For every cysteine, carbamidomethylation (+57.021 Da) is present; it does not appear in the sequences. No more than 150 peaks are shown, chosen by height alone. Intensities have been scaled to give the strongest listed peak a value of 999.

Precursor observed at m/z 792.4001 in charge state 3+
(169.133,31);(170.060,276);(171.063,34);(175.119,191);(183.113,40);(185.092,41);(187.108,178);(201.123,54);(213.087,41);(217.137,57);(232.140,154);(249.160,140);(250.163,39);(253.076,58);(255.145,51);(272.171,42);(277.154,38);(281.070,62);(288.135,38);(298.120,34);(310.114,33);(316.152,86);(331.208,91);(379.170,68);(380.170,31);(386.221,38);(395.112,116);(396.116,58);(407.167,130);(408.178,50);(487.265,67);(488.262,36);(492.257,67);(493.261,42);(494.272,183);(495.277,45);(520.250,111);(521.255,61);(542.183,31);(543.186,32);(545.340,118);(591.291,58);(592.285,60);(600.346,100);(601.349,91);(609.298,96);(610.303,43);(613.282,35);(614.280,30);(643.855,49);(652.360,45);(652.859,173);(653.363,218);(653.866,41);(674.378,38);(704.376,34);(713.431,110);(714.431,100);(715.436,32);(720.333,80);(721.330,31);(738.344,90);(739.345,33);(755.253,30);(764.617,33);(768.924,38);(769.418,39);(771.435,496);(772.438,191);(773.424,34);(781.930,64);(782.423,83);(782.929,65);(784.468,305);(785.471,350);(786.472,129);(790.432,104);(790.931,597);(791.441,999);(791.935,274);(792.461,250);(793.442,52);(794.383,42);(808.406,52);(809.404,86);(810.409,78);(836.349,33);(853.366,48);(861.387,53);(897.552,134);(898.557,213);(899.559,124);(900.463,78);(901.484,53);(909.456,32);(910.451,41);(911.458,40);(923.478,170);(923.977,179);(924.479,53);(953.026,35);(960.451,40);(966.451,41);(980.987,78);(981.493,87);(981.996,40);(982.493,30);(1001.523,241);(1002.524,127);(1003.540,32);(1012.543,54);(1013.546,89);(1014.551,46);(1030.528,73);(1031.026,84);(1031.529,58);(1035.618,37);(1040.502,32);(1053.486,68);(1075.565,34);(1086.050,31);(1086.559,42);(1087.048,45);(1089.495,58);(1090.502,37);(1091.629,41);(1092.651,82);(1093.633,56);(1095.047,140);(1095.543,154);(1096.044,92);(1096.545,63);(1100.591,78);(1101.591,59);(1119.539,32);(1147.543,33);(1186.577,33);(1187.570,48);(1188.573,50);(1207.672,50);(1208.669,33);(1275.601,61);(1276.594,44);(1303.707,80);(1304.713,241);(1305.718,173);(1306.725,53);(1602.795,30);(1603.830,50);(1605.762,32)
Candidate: SVEVDSRPNYQVTEPEGLISR
Confidence: 99%
Modifications: none; Share of listed intensity explained: 26%; Cleavages seen: 12 of 20; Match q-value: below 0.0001; Measured neutral mass: 2374.178 Da; Order not shown by the fragments: S1-V2, S6-R7, P8-Y10, T13-E14, G17-S20
Peak labels: y1 175.119 | y5 545.340 | y6 674.378 | y7 771.435 | y7²⁺ 386.221 | y9 1001.523 | y10 1100.591 | y14 1602.795 | y16²⁺ 923.478 | y17²⁺ 980.987 | y18²⁺ 1030.528 | y19²⁺ 1095.047 | b2 187.108 | b3 316.152 | b10 1147.543 | b11 1275.601 | y9-H2O²⁺ 492.257 | y19-H2O²⁺ 1086.050 | b9-H2O 966.451 | a10 1119.539 | y7+i 772.438 | y16²⁺+i 923.977 | y16²⁺+2i 924.479 | y17²⁺+i 981.493 | y17²⁺+2i 981.996 | y17²⁺+3i 982.493 | y9+i 1002.524 | y18²⁺+i 1031.026 | y18²⁺+2i 1031.529 | y19-H2O²⁺+i 1086.559 | y19²⁺+i 1095.543 | y19²⁺+2i 1096.044 | y19²⁺+3i 1096.545 | y10+i 1101.591 | b11+i 1276.594

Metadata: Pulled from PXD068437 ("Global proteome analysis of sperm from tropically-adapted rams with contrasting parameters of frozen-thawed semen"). Source species: Ovis aries. Label-free shotgun proteomics of sperm from tropically adapted hair rams classified as high or low semen freezability based on the loss of post-thaw motility. Each ram contributed two pooled sperm samples, from odd- and even-numbered collection days, each run in technical duplicate. The aim was to find proteins linked to sperm cryotolerance. Sample conditions: strain: hair sheep. Proteins were proteolysed with trypsin. Recorded on Q Exactive Plus.